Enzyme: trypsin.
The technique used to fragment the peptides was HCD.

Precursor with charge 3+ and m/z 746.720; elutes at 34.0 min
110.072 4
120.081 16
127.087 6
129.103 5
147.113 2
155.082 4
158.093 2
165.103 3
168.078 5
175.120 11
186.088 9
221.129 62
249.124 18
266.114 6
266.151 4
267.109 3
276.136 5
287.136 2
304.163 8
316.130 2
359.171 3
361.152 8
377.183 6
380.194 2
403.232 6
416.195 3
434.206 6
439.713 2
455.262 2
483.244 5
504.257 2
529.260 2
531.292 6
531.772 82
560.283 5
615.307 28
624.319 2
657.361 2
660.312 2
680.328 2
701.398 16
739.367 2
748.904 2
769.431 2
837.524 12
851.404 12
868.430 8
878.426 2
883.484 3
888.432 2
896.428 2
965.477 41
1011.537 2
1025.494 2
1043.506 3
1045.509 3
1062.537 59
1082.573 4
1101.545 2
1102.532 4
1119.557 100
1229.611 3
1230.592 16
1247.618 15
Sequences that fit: {"HELMLGNTFIAQNSARPPNK": "90%"}
Modifications: none
Monoisotopic mass: 2237.1375 Da
Explained intensity: 9%
Bonds covered: 11 of 19
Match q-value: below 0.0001
Stretches of unproven order: H1-E2, M4-L5, G6-T8, S14-R16, P17-N19
Peak annotations:
110.072 4 immonium H
120.081 16 immonium F
127.087 6 unknown
129.103 5 y(1)-H2O
147.113 2 y(1)
155.082 4 unknown
158.093 2 unknown
165.103 3 unknown
168.078 5 unknown
175.120 11 unknown
186.088 9 unknown
221.129 62 unknown
249.124 18 unknown
266.114 6 unknown
266.151 4 unknown
267.109 3 b(2)
276.136 5 unknown
287.136 2 unknown
304.163 8 unknown
316.130 2 unknown
359.171 3 unknown
361.152 8 unknown
377.183 6 unknown
380.194 2 b(3)
403.232 6 unknown
416.195 3 unknown
434.206 6 unknown
439.713 2 b(8)-H2O 2+
455.262 2 y(4)
483.244 5 unknown
504.257 2 unknown
529.260 2 unknown
531.292 6 unknown
531.772 82 unknown
560.283 5 unknown
615.307 28 unknown
624.319 2 b(5)
657.361 2 unknown
660.312 2 unknown
680.328 2 unknown
701.398 16 unknown
739.367 2 unknown
748.904 2 unknown
769.431 2 y(7)
837.524 12 unknown
851.404 12 unknown
868.430 8 unknown
878.426 2 b(8)-H2O
883.484 3 y(8)
888.432 2 unknown
896.428 2 b(8)
965.477 41 unknown
1011.537 2 y(9)
1025.494 2 b(9)-H2O
1043.506 3 b(9)
1045.509 3 unknown
1062.537 59 unknown
1082.573 4 y(10)
1101.545 2 unknown
1102.532 4 unknown
1119.557 100 unknown
1229.611 3 unknown
1230.592 16 unknown
1247.618 15 unknown